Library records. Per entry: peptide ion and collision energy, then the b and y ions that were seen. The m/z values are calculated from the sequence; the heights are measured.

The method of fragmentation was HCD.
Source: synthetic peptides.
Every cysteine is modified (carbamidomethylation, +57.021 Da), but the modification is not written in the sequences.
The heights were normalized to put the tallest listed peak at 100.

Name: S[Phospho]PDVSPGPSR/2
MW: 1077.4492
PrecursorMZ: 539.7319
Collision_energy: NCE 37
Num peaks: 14
175.119 14 y1
257.143 11 y5²⁺
265.058 12 b2
300.659 2 y6²⁺
359.204 5 y3
380.085 7 b3
416.225 13 y4
456.233 3 y9²⁺
479.154 3 b4
513.278 96 y5
600.310 97 y6
699.378 100 y7
814.405 22 y8
911.458 3 y9

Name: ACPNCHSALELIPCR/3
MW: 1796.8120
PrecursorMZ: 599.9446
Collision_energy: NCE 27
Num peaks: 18
175.119 3 y1
216.605 1 y3²⁺
232.075 16 b2
432.202 30 y3
545.286 7 y4
570.732 4 b10²⁺
627.274 3 b11²⁺
658.370 7 y5
678.332 1 y11²⁺
735.353 3 y12²⁺
783.879 100 y13²⁺
787.413 6 y6
900.497 2 y7
971.534 2 y8
1058.566 4 y9
1140.456 2 b10
1195.625 1 y10
1253.540 2 b11

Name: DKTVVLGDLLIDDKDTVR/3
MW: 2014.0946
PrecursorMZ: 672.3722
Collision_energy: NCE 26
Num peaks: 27
175.119 7 y1
244.129 43 b2
309.682 7 y5²⁺
345.177 18 b3
367.196 7 y6²⁺
375.235 7 y3
424.709 4 y7²⁺
444.245 14 b4
481.251 11 y8²⁺
537.793 4 y9²⁺
543.314 11 b5
594.335 14 y10²⁺
618.357 7 y5
651.849 4 y11²⁺
656.398 7 b6
680.359 43 y12²⁺
733.384 4 y6
736.901 61 y13²⁺
786.436 75 y14²⁺
828.446 7 b8
835.970 57 y15²⁺
848.411 25 y7
886.494 100 y16²⁺
941.530 11 b9
961.495 21 y8
1054.614 7 b10
1074.579 11 y9